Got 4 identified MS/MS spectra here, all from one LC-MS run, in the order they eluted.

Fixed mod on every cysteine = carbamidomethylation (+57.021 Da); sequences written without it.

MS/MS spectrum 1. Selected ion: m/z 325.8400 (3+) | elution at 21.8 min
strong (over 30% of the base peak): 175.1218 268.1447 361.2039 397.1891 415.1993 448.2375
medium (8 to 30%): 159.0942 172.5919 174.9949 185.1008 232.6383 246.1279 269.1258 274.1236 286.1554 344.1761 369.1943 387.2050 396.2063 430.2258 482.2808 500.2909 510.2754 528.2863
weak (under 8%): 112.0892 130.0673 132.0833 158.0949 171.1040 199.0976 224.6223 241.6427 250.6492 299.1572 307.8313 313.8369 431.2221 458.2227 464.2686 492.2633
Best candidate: ERELSWR (99%)
Peak identities: 112.09 is immonium R-NH3, 158.09 is y1-NH3+, 159.09 is immonium W, 172.59 is y2-NH3++, 175.12 is y1+, 199.10 is b3-H2O++, 224.62 is y3++, 246.13 is internal SW-CO, 268.14 is b2-H2O+, 269.13 is b2-NH3+, 274.12 is internal SW, 286.16 is b2+, 299.16 is b5-H2O++, 344.18 is y2-NH3+, 361.20 is y2+, 387.21 is a3+, 397.19 is b3-H2O+, 415.20 is b3+, 430.23 is y3-H2O+, 448.24 is y3+, 500.29 is a4+, 510.28 is b4-H2O+, 528.29 is b4+

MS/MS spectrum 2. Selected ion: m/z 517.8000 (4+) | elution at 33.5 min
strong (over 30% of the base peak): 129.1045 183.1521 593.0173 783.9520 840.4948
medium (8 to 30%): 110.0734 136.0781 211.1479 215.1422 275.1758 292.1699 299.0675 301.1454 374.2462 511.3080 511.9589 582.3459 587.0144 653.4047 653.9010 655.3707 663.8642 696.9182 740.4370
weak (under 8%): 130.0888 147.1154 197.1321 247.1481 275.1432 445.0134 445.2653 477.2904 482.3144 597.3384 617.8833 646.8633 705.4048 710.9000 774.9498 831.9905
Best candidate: YKPLSSSAVVRNALAHVGAK (99%)
Peak identities: 110.07 is immonium H, 129.10 is y1-H2O+, 130.09 is y1-NH3+, 136.08 is immonium Y, 147.12 is y1+, 183.15 is internal PL-CO, 211.15 is internal PL, 275.14 is b2-NH3+, 275.18 is y3+, 292.17 is b2+, 374.25 is y4+, 445.01 is y18++++, 445.27 is y18++++ M+1, 511.31 is y5+, 582.35 is y6+, 593.02 is y18+++, 617.88 is y12++, 653.40 is y13++, 653.90 is y13++ M+1, 696.92 is y14++, 740.44 is y15++, 774.95 is y16-H2O++, 783.95 is y16++, 840.49 is y17++

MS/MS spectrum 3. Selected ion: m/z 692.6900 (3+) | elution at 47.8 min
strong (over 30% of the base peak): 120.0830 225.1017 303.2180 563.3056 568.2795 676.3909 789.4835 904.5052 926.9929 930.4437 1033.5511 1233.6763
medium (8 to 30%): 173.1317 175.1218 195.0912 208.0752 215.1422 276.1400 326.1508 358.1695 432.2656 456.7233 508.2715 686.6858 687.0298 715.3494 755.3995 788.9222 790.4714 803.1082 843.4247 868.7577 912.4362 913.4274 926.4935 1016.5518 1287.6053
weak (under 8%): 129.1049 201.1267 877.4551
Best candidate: SHTLEFQSLEDLIMEKR (99%)
Peak identities: 120.08 is immonium F, 173.13 is internal SL-CO, 175.12 is y1+, 201.13 is internal SL, 215.14 is internal TL, 225.10 is b2+, 276.14 is internal FQ, 303.22 is y2+, 326.15 is b3+, 432.27 is y3+, 456.72 is b8-H2O++, 508.27 is y8-H2O++, 563.31 is y4+, 568.28 is b5+, 676.39 is y5+, 686.69 is precursor-H2O+++, 715.35 is b6+, 789.48 is y6+, 904.51 is y7+, 912.44 is b8-H2O+, 926.49 is y15++, 926.99 is y15++ M+1, 930.44 is b8+, 1033.55 is y8+, 1233.68 is y10+, 1287.61 is b11+

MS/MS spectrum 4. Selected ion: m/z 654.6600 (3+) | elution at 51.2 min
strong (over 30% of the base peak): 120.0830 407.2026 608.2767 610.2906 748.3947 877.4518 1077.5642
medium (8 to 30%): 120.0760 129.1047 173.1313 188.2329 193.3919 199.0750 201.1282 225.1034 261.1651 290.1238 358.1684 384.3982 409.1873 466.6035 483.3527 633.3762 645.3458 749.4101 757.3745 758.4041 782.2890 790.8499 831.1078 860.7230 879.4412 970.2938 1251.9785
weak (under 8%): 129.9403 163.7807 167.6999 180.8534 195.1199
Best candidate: (ac)-SHTLEFQSLEDLIMEK (90%)
Peak identities: 120.08 is immonium F, 129.10 is y1-H2O+, 173.13 is internal SL-CO, 201.13 is internal SL, 358.17 is internal LED, 407.20 is y3+, 610.29 is b5+, 633.38 is y5+, 748.39 is y6+, 757.37 is b6+, 877.45 is y7+, 1077.56 is y9+

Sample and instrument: This one is from Homo sapiens. Digest: trypsin. Method used for fragmentation: HCD.